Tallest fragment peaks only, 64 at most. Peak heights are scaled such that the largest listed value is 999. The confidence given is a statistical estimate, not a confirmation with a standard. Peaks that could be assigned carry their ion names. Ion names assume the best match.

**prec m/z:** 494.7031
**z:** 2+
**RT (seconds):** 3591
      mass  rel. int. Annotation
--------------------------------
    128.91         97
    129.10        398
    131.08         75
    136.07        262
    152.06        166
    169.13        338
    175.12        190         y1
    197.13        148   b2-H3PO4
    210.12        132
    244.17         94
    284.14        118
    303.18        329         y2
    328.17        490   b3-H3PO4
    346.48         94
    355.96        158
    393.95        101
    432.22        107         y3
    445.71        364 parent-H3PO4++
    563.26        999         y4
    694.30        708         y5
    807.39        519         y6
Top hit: T[Phospho]LMMEQR - 99%
Mods: phosphorylation on T1
Formula: C36H66N11O15PS2
Monoisotopic mass: 987.3919 Da
Precursor error: -0.2 ppm
Matched intensity: 65%
Cleavages seen: 6 of 6
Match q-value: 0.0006
Measured neutral mass: 987.392 Da
Order not fixed by the main ion series: none

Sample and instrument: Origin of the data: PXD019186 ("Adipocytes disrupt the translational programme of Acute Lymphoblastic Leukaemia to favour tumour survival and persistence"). The biological material was derived from Homo sapiens. The study asks how bone marrow adipocytes change the signalling of acute lymphoblastic leukaemia cells. Nalm-6 cells were co-cultured with 3T3-L1 adipocytes or pre-adipocytes for 24 or 72 h, then profiled by label-free phosphoproteomics. There were two biological replicates per condition, each injected twice. Recorded for this sample: strain: Nalm-6; material: leukaemia cells isolated from co-culture; health: acute lymphoblastic leukaemia; medium: RPMI 1640 with 10% FBS; extract: phosphopeptides (TiO2 enrichment). The enzyme used for digestion was trypsin. Note that the instrument was Q Exactive.